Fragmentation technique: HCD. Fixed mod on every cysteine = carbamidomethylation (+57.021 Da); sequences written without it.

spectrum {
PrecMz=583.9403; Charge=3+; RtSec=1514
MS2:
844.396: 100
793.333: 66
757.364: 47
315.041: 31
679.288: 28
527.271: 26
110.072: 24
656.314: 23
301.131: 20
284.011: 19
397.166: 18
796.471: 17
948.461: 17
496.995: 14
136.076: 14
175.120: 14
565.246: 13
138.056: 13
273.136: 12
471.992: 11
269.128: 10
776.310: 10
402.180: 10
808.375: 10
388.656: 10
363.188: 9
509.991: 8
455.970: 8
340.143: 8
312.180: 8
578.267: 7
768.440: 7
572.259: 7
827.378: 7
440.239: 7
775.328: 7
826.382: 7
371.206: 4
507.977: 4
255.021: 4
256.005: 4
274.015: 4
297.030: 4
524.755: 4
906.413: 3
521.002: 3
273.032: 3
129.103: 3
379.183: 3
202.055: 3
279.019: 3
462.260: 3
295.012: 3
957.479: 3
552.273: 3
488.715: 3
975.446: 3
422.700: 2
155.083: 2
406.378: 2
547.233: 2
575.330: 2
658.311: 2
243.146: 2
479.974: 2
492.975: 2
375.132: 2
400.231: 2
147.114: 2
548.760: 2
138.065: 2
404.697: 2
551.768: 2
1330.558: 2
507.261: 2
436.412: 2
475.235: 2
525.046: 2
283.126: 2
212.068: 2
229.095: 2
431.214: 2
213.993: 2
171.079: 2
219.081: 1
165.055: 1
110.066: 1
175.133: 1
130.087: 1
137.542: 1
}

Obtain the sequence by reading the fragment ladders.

The precursor at m/z 583.9403 with charge 3+ has a neutral mass of 1748.799 Da.

Beginning at water plus a proton (19.018), read the y ions from the C-terminus:
y1 175.120: +156.102 = R
y2 312.180: +137.060 = H
y3 440.239: +128.059 = Q
y4 527.271: +87.032 = S
y5 656.314: +129.043 = E
y6 757.364: +101.050 = T
y7 844.396: +87.032 = S
y8 957.479: +113.083 = L/I
How far from the last y ion to MH+? 792.33 = residues not identified by this step

b ions: N-terminus first, starting mass one proton (1.007):
b2 301.131: +300.124 = maybe H + Y, or N + W; order not shown
b3 402.180: +101.049 = T
b4 565.246: +163.066 = Y
b5 679.288: +114.042 = N
b6 793.333: +114.045 = N
b7 906.413: +113.080 = L/I

Combined: [gap 300.124]TYNNLSTESQHR. These steps give only the mass of each gap. Leu and Ile weigh the same, so both are written L.

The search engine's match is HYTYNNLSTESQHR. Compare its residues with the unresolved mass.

- HY: calculated 300.122, observed 300.124
Total: 1748.787 Da calculated, 1748.799 Da from the precursor.

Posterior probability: 0.99
What each peak is: y1 at 175.120; y2 at 312.180; y3 at 440.239; y4 at 527.271; y5 at 656.314; y6 at 757.364; y6^2 at 379.183; y7 at 844.396; y7^2 at 422.700; y8 at 957.479; b2 at 301.131; b3 at 402.180; b4 at 565.246; b4^2 at 283.126; b5 at 679.288; b5^2 at 340.143; b6 at 793.333; b6^2 at 397.166; b7 at 906.413; y7-H2O at 826.382; b4-H2O at 547.233; b6-NH3 at 776.310; b6-NH3^2 at 388.656; b8-H2O at 975.446; b8-NH3^2 at 488.715; a2 at 273.136; prec-NH3^3 at 578.267; NN internal at 229.095; LSTE internal at 431.214; imm(H) at 110.072; imm(Y) at 136.076; y7-H2O isotope at 827.378